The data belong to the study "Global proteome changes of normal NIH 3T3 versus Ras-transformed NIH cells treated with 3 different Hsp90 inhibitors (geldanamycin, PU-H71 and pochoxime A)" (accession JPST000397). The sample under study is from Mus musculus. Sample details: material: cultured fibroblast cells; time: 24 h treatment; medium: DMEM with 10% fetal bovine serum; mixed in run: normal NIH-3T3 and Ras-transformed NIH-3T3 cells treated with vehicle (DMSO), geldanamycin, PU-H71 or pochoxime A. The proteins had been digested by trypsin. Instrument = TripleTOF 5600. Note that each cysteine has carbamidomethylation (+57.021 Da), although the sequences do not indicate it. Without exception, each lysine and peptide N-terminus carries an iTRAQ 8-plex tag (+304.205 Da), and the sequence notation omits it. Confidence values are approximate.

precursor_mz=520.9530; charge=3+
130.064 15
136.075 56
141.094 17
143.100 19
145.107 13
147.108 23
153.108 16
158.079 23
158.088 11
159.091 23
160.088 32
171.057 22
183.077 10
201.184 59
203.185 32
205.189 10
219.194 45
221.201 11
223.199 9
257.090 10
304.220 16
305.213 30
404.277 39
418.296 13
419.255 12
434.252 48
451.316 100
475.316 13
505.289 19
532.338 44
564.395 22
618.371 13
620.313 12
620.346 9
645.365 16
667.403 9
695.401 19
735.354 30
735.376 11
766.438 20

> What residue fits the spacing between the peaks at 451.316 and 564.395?
The residue matching the gap of 113.079 is leucine or isoleucine (L/I), residue mass 113.084.

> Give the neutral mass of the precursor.
Computed: 1559.837 Da. Method: (m/z − 1.00728) × 3.

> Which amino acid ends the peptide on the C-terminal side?
Lysine, i.e. K.

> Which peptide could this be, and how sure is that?
EWDFDLK
Confidence: 99%

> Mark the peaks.
159.091 -> Imm-W, 305.213 -> intact tag, 434.252 -> b1, 451.316 -> y1, 564.395 -> y2, 735.354 -> b3